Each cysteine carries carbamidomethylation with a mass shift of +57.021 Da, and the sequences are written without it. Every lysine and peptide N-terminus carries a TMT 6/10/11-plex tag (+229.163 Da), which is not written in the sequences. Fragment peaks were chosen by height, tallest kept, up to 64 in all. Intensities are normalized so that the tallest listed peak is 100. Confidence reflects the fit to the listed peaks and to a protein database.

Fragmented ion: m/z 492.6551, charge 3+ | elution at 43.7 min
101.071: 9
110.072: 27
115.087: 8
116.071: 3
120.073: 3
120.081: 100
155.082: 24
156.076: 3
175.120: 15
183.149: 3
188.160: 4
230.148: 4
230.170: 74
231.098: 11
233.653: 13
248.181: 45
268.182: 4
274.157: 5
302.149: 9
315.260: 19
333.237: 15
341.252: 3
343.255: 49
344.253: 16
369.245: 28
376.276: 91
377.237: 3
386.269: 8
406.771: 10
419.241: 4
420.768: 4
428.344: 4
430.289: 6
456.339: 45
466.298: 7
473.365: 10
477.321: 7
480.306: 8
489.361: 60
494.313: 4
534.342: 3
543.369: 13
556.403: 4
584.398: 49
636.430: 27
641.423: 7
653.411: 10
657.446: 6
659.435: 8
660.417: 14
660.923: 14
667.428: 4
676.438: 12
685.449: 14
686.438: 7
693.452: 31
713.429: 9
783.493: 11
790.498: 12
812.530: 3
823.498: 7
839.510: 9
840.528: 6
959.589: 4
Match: RPPLFFLK [secure]
Elemental formula: C68[13C]8H120N14[15N]2O13
Calculated monoisotopic mass: 1474.9430 Da
Precursor mass error: +0.3 ppm
Bonds covered: 5 of 7
Protein: ABC-type organic anion transporter ABCA8 (ABCA8, O94911)
Organism: Homo sapiens
Precursor neutral mass: 1474.943 Da
Order not fixed by the main ion series: P2-L4
Peak labels: 120.081 [immonium F]; 376.276 [y1]; 230.170 [tag ion]; 489.361 [y2]; 693.452 [b4]; 636.430 [y3]; 233.653 [b2-17^2]; 676.438 [b4-17]; 783.493 [y4]; 386.269 [b1]; 823.498 [b5-17]; 466.298 [b2-17]; 840.528 [b5]; 420.768 [b5^2]; 812.530 [a5]

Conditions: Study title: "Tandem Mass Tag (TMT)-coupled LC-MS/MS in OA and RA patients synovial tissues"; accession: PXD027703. The biological source of the sample is Homo sapiens. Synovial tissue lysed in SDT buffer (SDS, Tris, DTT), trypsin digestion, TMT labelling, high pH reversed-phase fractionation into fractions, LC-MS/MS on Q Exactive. Conditions of this sample: run type: fraction series; material: synovial tissue; mixed groups: rheumatoid arthritis pools and osteoarthritis pools; extract: high pH reversed-phase peptide fraction. The peptides result from digestion with trypsin. Peptides were fragmented with HCD and the spectra were recorded on Q Exactive.